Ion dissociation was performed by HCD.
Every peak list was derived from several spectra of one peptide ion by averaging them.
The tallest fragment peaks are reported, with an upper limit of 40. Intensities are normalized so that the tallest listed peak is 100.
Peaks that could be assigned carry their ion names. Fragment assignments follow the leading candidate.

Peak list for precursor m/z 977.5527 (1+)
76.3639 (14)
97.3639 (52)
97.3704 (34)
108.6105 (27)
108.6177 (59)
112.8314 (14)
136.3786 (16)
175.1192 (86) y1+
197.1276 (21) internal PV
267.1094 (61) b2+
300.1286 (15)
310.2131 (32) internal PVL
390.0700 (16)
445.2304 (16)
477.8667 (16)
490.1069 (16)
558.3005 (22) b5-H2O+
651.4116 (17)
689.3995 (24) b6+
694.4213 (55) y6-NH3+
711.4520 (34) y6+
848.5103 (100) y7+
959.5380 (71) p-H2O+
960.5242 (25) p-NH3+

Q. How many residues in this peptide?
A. Number of residues: 8.

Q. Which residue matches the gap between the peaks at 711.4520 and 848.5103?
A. The gap amounts to 137.0583; the matching residue is histidine (H) at residue mass 137.0589.

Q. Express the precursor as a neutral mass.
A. M = (m/z − 1.00728) × 1 = 976.545 Da.

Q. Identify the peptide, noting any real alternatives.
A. EHPVLLNR
Probability: 99%
Next best: none close

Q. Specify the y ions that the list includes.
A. y1, y6 and y7.